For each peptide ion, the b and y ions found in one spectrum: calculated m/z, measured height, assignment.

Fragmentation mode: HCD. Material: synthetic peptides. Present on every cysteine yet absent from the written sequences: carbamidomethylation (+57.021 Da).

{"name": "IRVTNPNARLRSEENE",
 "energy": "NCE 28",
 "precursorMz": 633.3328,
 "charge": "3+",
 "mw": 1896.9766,
 "peakList": [[148.06, 0.73, "y1"], [262.10, 0.18, "y2"], [270.19, 0.20, "b2"], [341.21, 0.06, "b6++"], [511.80, 0.24, "b9++"], [646.39, 0.16, "b11++"], [657.82, 0.15, "y11++"], [681.40, 0.18, "b6"], [714.84, 0.25, "y12++"], [765.37, 0.30, "y13++"], [814.90, 1.00, "y14++"]]}

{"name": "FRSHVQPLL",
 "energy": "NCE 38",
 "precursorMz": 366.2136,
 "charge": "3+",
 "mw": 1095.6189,
 "peakList": [[132.10, 0.33, "y1"], [264.64, 0.22, "b4++"], [304.18, 0.06, "b2"], [314.17, 0.07, "b5++"], [378.20, 0.17, "b6++"], [391.21, 0.04, "b3"], [528.27, 1.00, "b4"], [627.34, 0.37, "b5"], [755.39, 0.17, "b6"]]}

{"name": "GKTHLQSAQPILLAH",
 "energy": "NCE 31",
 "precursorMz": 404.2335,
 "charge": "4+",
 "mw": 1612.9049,
 "peakList": [[156.08, 1.00, "y1"], [186.12, 0.04, "b2"], [227.11, 0.62, "y2"], [227.14, 0.02, "y4++"], [269.16, 0.02, "b5++"], [332.21, 0.14, "y6++"], [333.19, 0.05, "b6++"], [340.20, 0.26, "y3"], [350.19, 0.02, "b10+++"], [376.71, 0.12, "b7++"], [396.24, 0.02, "y7++"], [412.22, 0.45, "b8++"], [424.23, 0.06, "b4"], [453.28, 0.70, "y4"], [475.28, 0.01, "y9++"], [476.25, 0.66, "b9++"], [524.78, 0.05, "b10++"], [537.31, 0.05, "b5"], [566.37, 0.06, "y5"], [581.32, 0.01, "b11++"], [663.42, 0.05, "y6"], [665.37, 0.08, "b6"], [752.40, 0.03, "b7"], [823.44, 0.12, "b8"], [951.50, 0.05, "b9"]]}

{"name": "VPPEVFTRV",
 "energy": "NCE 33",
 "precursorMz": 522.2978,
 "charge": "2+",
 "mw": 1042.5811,
 "peakList": [[118.09, 0.01, "y1"], [197.13, 0.13, "b2"], [274.19, 0.01, "y2"], [294.18, 0.01, "b3"], [375.24, 0.01, "y3"], [423.22, 0.14, "b4"], [424.24, 0.26, "y7++"], [463.76, 0.01, "b8++"], [472.76, 0.83, "y8++"], [522.30, 0.09, "y4"], [621.37, 0.15, "y5"], [669.36, 0.01, "b6"], [750.41, 0.11, "y6"], [847.47, 1.00, "y7"], [944.52, 0.04, "y8"]]}

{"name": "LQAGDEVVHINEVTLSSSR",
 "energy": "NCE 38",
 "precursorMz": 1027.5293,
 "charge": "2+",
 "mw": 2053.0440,
 "peakList": [[175.12, 0.19, "y1"], [242.15, 0.44, "b2"], [262.15, 0.04, "y2"], [313.19, 0.06, "b3"], [349.18, 0.05, "y3"], [370.21, 0.03, "b4"], [436.22, 0.19, "y4"], [485.24, 0.04, "b5"], [549.30, 0.13, "y5"], [614.28, 0.05, "b6"], [621.83, 0.19, "y11++"], [650.35, 0.22, "y6"], [713.35, 0.10, "b7"], [749.42, 0.24, "y7"], [878.46, 0.21, "y8"], [949.47, 0.10, "b9"], [992.50, 0.85, "y9"], [1105.58, 0.70, "y10"], [1242.64, 1.00, "y11"], [1341.71, 0.50, "y12"], [1440.78, 0.08, "y13"]]}

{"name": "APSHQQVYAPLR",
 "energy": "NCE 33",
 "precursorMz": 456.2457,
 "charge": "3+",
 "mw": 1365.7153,
 "peakList": [[169.10, 0.07, "b2"], [175.12, 0.25, "y1"], [193.13, 0.15, "y3++"], [228.65, 0.02, "y4++"], [256.13, 0.01, "b3"], [261.13, 0.03, "b5++"], [288.20, 0.05, "y2"], [310.18, 0.03, "y5++"], [374.69, 0.06, "b7++"], [385.26, 0.79, "y3"], [393.19, 0.04, "b4"], [456.22, 0.11, "b8++"], [456.29, 0.78, "y4"], [521.25, 0.06, "b5"], [556.30, 0.10, "y9++"], [599.82, 0.10, "y10++"], [619.36, 1.00, "y5"], [648.35, 0.13, "y11++"], [649.31, 0.23, "b6"], [718.42, 0.14, "y6"], [748.37, 0.13, "b7"], [846.48, 0.07, "y7"], [911.44, 0.03, "b8"], [974.54, 0.07, "y8"], [982.47, 0.01, "b9"]]}

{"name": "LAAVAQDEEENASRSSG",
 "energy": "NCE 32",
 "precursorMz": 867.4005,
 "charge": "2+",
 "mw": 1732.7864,
 "peakList": [[163.07, 0.01, "y2"], [185.13, 0.48, "b2"], [250.10, 0.01, "y3"], [256.17, 1.00, "b3"], [355.23, 0.22, "b4"], [406.20, 0.08, "y4"], [426.27, 0.09, "b5"], [493.24, 0.17, "y5"], [554.33, 0.02, "b6"], [564.27, 0.12, "y6"], [654.77, 0.03, "y12++"], [669.36, 0.02, "b7"], [678.32, 0.20, "y7"], [690.29, 0.02, "y13++"], [739.82, 0.02, "y14++"], [742.85, 0.01, "b14++"], [775.34, 0.01, "y15++"], [798.40, 0.01, "b8"], [807.36, 0.20, "y8"], [927.44, 0.01, "b9"], [936.40, 0.23, "y9"], [1065.44, 0.32, "y10"], [1180.47, 0.49, "y11"], [1241.56, 0.01, "b12"], [1308.53, 0.40, "y12"], [1379.57, 0.77, "y13"], [1478.64, 0.08, "y14"], [1549.67, 0.04, "y15"]]}